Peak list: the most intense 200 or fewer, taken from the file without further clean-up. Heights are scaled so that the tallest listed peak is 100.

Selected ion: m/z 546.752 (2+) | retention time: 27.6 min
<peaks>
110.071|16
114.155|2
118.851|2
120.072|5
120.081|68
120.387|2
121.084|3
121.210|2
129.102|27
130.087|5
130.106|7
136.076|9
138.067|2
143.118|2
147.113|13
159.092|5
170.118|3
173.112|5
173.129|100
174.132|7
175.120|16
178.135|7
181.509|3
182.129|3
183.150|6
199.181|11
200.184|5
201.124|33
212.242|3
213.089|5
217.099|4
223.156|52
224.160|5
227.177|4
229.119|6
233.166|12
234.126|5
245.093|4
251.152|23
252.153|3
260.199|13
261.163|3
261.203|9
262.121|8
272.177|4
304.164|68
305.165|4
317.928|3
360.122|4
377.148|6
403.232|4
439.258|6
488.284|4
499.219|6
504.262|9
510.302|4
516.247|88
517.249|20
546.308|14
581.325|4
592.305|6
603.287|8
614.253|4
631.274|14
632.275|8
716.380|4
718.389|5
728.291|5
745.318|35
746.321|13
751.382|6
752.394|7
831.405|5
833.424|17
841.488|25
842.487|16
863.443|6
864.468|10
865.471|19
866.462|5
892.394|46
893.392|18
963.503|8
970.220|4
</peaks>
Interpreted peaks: 175.120 y1 | 304.164 y2 | 516.247 y4 | 631.274 y5 | 745.318 y6 | 892.394 y7 | 201.124 b2 | 499.219 y4-17 | 614.253 y5-17 | 728.291 y6-17 | 173.129 a2 | 213.089 internal DP | 233.166 internal LF-28 | 234.126 internal FN-28 | 261.163 internal LF | 262.121 internal FN | 377.148 internal FND | 120.081 immonium F | 121.084 immonium F isotope | 174.132 a2 isotope | 305.165 y2 isotope | 517.249 y4 isotope | 632.275 y5 isotope | 746.321 y6 isotope | 893.392 y7 isotope
Candidate: SLFNDPDER
P(correct): 99%
Modifications: none
Calculated mass: 1091.4884 Da
Bond coverage: 6 of 8
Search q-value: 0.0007
Species: Drosophila melanogaster
Precursor neutral mass: 1091.489 Da
Residues whose order the peaks leave open: S1-L2, P6-D7

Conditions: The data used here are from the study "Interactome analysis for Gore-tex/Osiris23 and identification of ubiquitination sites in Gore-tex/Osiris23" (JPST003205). Biological source: Drosophila melanogaster. Sample conditions: strain: Schneider 2 (S2) cells; material: cultured cells; medium: Sf-900II serum-free medium. Digestion enzyme: trypsin.